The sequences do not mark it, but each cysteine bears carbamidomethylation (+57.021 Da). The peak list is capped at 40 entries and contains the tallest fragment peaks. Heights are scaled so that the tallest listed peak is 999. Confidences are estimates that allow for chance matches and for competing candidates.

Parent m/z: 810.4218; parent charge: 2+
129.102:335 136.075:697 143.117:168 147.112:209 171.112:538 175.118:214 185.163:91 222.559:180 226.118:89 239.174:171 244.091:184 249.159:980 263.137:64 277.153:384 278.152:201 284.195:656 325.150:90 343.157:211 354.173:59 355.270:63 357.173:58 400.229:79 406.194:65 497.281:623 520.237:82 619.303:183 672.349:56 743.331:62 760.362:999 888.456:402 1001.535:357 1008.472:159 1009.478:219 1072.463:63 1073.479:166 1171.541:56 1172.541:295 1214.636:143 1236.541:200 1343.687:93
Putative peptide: YIENVLKPQQEMK [99%]
Modified residues: none; Chemical formula: C72H118N18O22S; Precursor error: -6.1 ppm; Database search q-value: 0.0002; Neutral mass: 1618.829 Da
Assigned peaks: y6 (760.362); a2 (249.159); imm. Y (136.075); y7 (888.456); b2 (277.153); y8 (1001.535); y1-H2O (129.102); int(ENV) (343.157); y1 (147.112); y2 (278.152); int(EN) (244.091); b5 (619.303); y10 (1214.636); y11 (1343.687); int(ENV-H2O) (325.150); int(PQ) (226.118); b4 (520.237); b3 (406.194); y6-NH3 (743.331); int(PQQ) (354.173); int(IEN) (357.173); y11^2+ (672.349)

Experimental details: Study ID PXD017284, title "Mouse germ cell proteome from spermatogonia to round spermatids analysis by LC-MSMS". Material from Mus musculus was analysed. Sample details: material: male germ cells; fraction: fraction 3. The proteins underwent trypsin digestion. Note that the data were acquired on Q Exactive HF with HCD fragmentation.